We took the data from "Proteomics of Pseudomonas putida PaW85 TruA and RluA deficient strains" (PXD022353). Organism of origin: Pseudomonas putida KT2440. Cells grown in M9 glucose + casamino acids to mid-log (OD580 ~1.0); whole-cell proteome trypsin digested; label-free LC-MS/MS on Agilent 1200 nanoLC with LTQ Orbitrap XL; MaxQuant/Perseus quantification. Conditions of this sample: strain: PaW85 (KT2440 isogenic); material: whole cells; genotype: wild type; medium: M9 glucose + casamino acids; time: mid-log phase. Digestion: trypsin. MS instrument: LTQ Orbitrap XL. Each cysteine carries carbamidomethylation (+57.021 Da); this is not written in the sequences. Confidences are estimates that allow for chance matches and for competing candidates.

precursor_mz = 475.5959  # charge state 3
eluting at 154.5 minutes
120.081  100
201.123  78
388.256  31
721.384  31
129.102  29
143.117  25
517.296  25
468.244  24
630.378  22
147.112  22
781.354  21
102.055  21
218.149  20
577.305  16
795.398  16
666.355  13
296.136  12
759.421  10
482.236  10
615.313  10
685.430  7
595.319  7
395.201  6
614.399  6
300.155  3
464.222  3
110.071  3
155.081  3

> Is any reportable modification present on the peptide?
The answer is no.

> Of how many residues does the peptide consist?
The peptide has 14 residues.

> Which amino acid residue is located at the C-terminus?
Lysine [K].

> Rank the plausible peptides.
SAHVSLAELEGLAK (prob. 99%)

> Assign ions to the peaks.
102.055: Imm-E
110.071: Imm-H
129.102: y1-H2O
147.112: y1
201.123: y2-NH3
218.149: y2
296.136: b3
300.155: int LEG
388.256: y4
395.201: b4
464.222: b5-H2O
482.236: b5
517.296: y5
577.305: b6-H2O
595.319: b6
630.378: y6
666.355: b7
759.421: y7
795.398: b8

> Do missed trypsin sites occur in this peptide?
No.

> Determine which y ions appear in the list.
y1, y2, y4, y5, y6 and y7.

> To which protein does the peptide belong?
Indole-3-glycerol phosphate synthase (trpC, Q88QR6), residues 22 to 35.